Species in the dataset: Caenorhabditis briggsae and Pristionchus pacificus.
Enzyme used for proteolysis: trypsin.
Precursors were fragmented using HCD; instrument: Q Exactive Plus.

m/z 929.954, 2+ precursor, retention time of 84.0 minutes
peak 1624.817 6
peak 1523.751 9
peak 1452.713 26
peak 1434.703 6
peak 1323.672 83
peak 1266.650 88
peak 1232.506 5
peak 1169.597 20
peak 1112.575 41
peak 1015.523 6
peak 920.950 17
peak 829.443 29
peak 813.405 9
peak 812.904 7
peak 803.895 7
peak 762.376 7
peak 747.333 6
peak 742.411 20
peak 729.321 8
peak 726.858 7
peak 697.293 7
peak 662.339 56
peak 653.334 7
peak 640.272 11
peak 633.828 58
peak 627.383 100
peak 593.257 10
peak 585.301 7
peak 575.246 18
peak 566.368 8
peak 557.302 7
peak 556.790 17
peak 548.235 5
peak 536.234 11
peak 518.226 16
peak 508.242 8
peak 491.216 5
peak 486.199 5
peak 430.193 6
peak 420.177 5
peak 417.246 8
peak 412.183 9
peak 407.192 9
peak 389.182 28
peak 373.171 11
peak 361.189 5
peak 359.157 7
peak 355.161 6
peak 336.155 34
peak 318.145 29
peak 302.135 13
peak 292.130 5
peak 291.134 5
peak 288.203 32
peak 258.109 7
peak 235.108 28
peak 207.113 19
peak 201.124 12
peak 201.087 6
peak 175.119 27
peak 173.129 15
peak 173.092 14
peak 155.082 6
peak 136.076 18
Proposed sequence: AYTAEGPGPWSDPLEIR
Probability: 99%
Modifications: none
Elemental formula: C84H123N21O27
Monoisotopic mass: 1857.8897 Da
Bonds covered: 14 of 16
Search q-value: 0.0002
Measured neutral mass: 1857.893 Da
Order taken from the database: A1-Y2, P13-L14
Fragment annotation: 136.076 [immonium Y], 155.082 [internal GP], 173.092 [internal TA], 175.119 [y1], 201.087 [internal AE], 207.113 [a2], 235.108 [b2], 258.109 [internal AEG], 288.203 [y2], 302.135 [internal TAE], 318.145 [b3-H2O], 336.155 [b3], 355.161 [internal AEGP], 359.157 [internal TAEG], 389.182 [b4-H2O], 407.192 [b4], 417.246 [y3], 486.199 [internal PWSD], 508.242 [a5], 518.226 [b5-H2O], 536.234 [b5], 556.790 [y9(2+)], 575.246 [b6-H2O], 585.301 [y10(2+)], 593.257 [b6], 627.383 [y5], 633.828 [y11(2+)], 640.272 [internal PGPWSD], 653.334 [y12-H2O(2+)], 662.339 [y12(2+)], 726.858 [y13(2+)], 729.321 [b8-H2O], 742.411 [y6], 747.333 [b8], 762.376 [y14(2+)], 803.895 [y15-H2O(2+)], 812.904 [y15(2+)], 813.405 [y15(2+)+i], 829.443 [y7], 920.950 [prec-H2O(2+)], 1015.523 [y8], 1112.575 [y9], 1169.597 [y10], 1266.650 [y11], 1323.672 [y12], 1434.703 [y13-H2O], 1452.713 [y13], 1523.751 [y14]